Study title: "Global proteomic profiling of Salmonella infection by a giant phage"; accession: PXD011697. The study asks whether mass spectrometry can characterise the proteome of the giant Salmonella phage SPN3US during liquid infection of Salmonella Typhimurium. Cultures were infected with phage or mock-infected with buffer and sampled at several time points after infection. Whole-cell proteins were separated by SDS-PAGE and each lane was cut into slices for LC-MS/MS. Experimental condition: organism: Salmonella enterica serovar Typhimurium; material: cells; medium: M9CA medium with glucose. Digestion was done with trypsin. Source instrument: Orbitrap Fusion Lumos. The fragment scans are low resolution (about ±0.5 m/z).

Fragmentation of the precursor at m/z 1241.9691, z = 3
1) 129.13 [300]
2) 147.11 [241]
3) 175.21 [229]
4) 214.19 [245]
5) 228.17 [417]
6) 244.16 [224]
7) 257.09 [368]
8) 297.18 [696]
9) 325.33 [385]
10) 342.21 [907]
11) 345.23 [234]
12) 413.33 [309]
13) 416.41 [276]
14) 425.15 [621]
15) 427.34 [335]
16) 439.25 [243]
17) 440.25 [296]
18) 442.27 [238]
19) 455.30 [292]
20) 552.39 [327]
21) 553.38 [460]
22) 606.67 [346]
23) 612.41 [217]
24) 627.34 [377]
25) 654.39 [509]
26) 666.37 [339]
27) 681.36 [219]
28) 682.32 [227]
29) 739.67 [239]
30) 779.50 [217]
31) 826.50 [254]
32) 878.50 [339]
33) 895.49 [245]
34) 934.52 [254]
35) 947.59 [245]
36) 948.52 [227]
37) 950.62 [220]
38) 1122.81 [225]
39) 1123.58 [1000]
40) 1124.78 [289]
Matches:
  AGQPAQQSDLINVAQLTAQYYVLKPEAGN(+0.98)AEHAVK	0.65
Measured neutral mass: 3722.885 Da
What each peak is: 147.11: y1, 257.09: b3, 425.15: b5, 442.27: b9++, 553.38: b6, 612.41: b12++, 654.39: y6, 681.36: b7, 826.50: y8, 950.62: y17-H2O++, 1123.58: y11